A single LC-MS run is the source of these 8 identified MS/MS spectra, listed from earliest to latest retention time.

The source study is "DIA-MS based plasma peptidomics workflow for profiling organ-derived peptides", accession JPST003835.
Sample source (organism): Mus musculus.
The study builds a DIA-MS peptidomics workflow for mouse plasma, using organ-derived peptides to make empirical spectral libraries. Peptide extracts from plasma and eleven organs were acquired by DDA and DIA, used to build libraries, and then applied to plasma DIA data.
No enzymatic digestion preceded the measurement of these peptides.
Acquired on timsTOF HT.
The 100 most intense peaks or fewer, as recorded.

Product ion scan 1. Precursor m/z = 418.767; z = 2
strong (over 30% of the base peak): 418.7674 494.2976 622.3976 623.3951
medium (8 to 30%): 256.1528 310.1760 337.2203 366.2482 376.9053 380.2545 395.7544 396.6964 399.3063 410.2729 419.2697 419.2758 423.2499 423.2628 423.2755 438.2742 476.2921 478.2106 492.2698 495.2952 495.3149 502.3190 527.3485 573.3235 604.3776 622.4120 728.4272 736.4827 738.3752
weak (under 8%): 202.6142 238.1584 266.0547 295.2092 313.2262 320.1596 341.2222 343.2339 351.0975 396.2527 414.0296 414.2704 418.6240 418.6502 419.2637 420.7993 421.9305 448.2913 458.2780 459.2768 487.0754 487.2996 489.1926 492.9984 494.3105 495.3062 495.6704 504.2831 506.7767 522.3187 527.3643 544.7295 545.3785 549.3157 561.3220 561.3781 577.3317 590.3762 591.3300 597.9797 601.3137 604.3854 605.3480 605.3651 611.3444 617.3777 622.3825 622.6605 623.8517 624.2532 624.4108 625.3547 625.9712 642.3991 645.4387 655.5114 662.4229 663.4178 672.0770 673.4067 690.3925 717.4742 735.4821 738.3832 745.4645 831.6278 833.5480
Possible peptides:
1) TLKALYK	highly likely
Identified fragments: y2 (310.1760), internal LKA (313.2262), b3 (343.2339), b4 (414.2704), p 2+ (418.7674), p 2+ iso1 (419.2697), y3 (423.2628), y4 (494.2976), b5 (527.3485), y5-NH3 (605.3651), y5 (622.3976), y5 iso1 (623.3951), y6 (735.4821)

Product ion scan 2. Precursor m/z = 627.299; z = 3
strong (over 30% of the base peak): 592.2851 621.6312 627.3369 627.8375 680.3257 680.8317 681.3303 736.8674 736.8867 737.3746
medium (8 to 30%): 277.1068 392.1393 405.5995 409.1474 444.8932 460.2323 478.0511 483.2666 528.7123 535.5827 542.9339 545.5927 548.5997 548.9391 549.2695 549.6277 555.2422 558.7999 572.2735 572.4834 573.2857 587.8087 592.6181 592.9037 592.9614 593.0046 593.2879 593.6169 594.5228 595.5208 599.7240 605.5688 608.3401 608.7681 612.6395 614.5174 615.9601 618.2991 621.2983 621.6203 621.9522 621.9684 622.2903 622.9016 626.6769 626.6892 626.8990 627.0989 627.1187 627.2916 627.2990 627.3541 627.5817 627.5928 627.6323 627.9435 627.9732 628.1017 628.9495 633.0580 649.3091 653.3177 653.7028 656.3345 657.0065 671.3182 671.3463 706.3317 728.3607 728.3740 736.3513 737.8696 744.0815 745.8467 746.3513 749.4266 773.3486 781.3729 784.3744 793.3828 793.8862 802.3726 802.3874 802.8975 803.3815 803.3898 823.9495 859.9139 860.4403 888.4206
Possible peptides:
1) RMVEHQKEYSAIMNGS	highly likely
Identified fragments: internal QKEY (549.2695), p-H2O 3+ (621.2983), p-NH3 3+ (621.6203), p-H2O 3+ iso1 (621.6312), p-NH3 3+ iso1 (621.9522), p-H2O 3+ iso2 (621.9684), p-NH3 3+ iso2 (622.2903), p 3+ (627.2990), b5 (653.3177), b11-H2O 2+ (671.3182), b11 2+ (680.3257), b12-NH3 2+ (728.3607), b12 2+ (736.8674), b12 2+ iso1 (737.3746), b12 2+ iso2 (737.8696), b6 (781.3729), b13-H2O 2+ (793.3828), b13-H2O 2+ iso1 (793.8862), b13 2+ (802.3874)

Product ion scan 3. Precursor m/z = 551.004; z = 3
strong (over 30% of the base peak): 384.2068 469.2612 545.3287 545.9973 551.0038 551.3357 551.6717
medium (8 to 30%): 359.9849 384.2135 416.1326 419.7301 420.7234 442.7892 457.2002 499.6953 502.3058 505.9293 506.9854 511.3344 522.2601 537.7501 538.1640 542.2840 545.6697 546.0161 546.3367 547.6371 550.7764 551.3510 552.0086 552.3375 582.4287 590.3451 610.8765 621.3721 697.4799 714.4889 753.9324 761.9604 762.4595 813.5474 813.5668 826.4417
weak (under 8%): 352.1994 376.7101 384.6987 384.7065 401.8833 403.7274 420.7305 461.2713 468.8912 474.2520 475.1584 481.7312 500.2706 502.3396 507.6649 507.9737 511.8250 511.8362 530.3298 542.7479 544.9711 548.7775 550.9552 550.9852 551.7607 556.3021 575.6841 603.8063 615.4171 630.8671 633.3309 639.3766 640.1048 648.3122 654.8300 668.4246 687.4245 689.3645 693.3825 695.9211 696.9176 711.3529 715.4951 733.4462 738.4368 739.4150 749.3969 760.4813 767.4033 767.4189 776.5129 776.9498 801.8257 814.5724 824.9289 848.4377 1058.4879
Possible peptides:
1) KGTEITHAVVIKKLN	almost certain
Identified fragments: internal ITH (352.1994), b7 2+ (384.2068), b7 2+ iso1 (384.7065), b8 2+ (419.7301), b9 2+ (469.2612), y4 (502.3396), y9 2+ (511.3344), y9 2+ iso1 (511.8362), p-NH3 3+ (545.3287), p 3+ (551.0038), p 3+ iso1 (551.3357), p 3+ iso2 (551.6717), p 3+ iso3 (552.0086), y5 (615.4171), b12-NH3 2+ (630.8671), b12 2+ (639.3766), y6 (714.4889), y6 iso1 (715.4951), y13 2+ (733.4462), a7 (739.4150), b7-H2O (749.3969), y14 2+ (761.9604), y14 2+ iso1 (762.4595), b7 (767.4033), y7 (813.5474)

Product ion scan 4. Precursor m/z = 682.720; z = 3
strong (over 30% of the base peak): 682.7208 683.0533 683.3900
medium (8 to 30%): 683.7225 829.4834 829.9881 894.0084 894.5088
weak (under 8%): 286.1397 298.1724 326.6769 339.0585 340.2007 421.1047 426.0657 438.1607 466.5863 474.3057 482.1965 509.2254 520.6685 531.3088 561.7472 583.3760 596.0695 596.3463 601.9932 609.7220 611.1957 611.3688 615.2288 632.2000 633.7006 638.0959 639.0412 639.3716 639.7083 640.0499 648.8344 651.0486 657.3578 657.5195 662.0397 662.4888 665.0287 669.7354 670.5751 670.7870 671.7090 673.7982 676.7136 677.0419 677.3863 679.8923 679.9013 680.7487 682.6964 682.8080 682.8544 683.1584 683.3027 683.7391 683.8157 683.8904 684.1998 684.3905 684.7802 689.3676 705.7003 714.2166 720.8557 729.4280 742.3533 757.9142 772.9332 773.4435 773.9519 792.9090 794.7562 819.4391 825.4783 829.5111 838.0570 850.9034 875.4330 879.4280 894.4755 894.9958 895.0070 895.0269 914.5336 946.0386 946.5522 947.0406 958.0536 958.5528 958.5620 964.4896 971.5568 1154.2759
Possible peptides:
1) MKELSVHVRQQTRALLH	almost certain
Identified fragments: y10 2+ (611.3688), y16 3+ (639.0412), y16 3+ iso1 (639.3716), y16 3+ iso2 (639.7083), p-H2O 3+ (676.7136), p-NH3 3+ (677.0419), y11 2+ (679.8923), p 3+ (682.7208), p 3+ iso1 (683.0533), p 3+ iso2 (683.3900), p 3+ iso3 (683.7225), y12 2+ (729.4280), y13 2+ (772.9332), y14 2+ (829.4834), y14 2+ iso1 (829.9881), y15 2+ (894.0084), y15 2+ iso1 (894.5088), y15 2+ iso2 (895.0070), b16 2+ (946.0386), y16 2+ (958.0536), y16 2+ iso1 (958.5528), y16 2+ iso1 (958.5620)

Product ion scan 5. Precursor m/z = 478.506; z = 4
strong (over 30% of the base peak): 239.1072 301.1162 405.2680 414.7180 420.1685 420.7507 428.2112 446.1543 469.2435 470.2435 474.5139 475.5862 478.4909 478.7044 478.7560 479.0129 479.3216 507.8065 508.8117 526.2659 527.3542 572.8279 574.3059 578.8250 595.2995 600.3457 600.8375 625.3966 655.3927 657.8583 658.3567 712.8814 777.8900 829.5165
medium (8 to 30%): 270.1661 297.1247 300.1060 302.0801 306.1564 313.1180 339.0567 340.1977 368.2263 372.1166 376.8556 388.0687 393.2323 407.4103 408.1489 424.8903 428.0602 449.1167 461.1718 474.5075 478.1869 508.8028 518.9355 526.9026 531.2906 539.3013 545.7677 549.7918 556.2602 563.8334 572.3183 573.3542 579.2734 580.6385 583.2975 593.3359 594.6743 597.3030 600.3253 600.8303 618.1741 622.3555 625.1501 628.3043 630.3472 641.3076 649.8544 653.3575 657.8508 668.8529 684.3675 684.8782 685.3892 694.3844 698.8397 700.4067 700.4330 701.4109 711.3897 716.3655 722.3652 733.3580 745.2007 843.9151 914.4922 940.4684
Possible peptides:
1) KPNEGADGQWKKGFVLH	almost certain
Identified fragments: b3 (340.1977), y3 (368.2263), b4 (469.2435), y8 2+ (507.8065), b5 (526.2659), y5 (572.3183), b6 (597.3030), y10 2+ (600.3457), y11 2+ (657.8508), y11 2+ iso1 (658.3567), y12-H2O 2+ (684.3675), b13 2+ (698.8397), y6 (700.4067), y13-H2O 2+ (712.8814), y14-NH3 2+ (777.8900)

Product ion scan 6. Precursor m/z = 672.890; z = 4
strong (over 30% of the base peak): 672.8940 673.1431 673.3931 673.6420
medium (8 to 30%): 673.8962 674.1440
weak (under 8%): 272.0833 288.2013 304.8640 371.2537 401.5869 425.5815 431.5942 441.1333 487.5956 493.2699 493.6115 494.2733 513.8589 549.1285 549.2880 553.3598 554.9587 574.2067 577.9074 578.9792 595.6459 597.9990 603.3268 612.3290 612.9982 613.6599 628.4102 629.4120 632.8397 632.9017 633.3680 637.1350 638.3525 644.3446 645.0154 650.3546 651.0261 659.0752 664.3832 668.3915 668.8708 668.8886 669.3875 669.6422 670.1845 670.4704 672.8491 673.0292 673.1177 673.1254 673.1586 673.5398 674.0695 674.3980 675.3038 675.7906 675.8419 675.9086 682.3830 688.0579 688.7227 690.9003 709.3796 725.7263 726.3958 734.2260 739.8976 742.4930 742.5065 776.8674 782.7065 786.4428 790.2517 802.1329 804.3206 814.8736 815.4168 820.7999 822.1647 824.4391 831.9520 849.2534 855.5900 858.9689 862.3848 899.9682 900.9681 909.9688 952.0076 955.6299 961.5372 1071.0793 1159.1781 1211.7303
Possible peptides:
1) ARLRTATLRHDADGQATLLNLLLR	highly likely
Identified fragments: y2 (288.2013), y6 2+ (371.2537), b13 3+ (493.2699), b15 3+ (554.9587), b17 3+ (612.3290), y5 (628.4102), p-H2O 4+ (668.3915), y13-NH3 2+ (690.9003), b20 3+ (725.7263), b15 2+ (831.9520), y8 (955.6299), y11 (1211.7303)

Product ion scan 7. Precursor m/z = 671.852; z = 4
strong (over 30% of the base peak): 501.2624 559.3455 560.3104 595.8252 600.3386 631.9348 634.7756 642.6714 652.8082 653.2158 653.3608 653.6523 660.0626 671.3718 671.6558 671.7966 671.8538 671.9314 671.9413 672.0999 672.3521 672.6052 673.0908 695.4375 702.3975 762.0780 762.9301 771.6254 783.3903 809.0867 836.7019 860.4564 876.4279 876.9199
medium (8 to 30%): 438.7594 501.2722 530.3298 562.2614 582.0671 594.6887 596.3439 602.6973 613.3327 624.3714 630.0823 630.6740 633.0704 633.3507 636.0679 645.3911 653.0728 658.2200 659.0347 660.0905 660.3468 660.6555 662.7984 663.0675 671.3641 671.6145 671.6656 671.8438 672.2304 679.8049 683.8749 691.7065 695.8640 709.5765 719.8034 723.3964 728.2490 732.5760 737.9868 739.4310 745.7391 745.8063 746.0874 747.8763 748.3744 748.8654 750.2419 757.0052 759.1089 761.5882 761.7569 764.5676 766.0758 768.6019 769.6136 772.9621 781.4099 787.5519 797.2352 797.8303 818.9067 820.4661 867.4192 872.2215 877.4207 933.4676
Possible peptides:
1) FIKKDSTLDAAEEIFRAWNSQKS	highly likely
Identified fragments: b10 2+ (560.3104), b11 2+ (595.8252), b12 2+ (660.3468), p 4+ (671.8538), p 4+ iso1 (672.0999), p 4+ iso2 (672.3521), p 4+ iso3 (672.6052), b6-NH3 (702.3975), y12 2+ (747.8763), y12 2+ iso1 (748.3744), b14 2+ (781.4099), y13 2+ (783.3903), y14 2+ (818.9067), b7 (820.4661), b22 3+ (860.4564), y15-H2O 2+ (867.4192), y15 2+ (876.4279)

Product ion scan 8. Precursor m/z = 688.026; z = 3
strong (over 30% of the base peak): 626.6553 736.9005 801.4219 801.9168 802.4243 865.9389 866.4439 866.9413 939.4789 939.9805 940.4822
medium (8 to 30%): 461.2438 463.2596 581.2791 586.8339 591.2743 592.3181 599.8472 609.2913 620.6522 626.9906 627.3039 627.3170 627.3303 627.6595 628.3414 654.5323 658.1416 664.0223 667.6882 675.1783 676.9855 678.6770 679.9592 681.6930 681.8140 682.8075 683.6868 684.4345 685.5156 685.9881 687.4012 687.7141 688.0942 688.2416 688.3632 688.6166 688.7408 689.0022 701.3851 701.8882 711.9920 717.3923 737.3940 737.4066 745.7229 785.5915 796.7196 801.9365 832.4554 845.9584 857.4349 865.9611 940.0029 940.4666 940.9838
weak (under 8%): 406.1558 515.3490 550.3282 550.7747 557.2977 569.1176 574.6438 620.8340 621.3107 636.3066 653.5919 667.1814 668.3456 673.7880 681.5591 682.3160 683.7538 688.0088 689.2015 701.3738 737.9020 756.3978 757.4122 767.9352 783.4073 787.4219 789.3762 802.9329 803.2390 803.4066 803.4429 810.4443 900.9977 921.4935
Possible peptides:
1) ALFEEANDSWREVAALLK	highly likely
Identified fragments: b4 (461.2438), y5 (515.3490), y10 2+ (586.8339), y16 3+ (626.6553), y16 3+ iso1 (626.9906), y16 3+ iso2 (627.3303), y16 3+ iso3 (627.6595), y12 2+ (701.3738), y13 2+ (736.9005), y13 2+ iso1 (737.4066), y13 2+ iso2 (737.9020), y14 2+ (801.4219), y14 2+ iso1 (801.9168), y14 2+ iso2 (802.4243), y14 2+ iso3 (802.9329), y15-NH3 2+ (857.4349), y15 2+ (865.9389), y15 2+ iso1 (866.4439), y15 2+ iso2 (866.9413), y16 2+ (939.4789), y16 2+ iso1 (939.9805), y16 2+ iso2 (940.4822), y16 2+ iso3 (940.9838)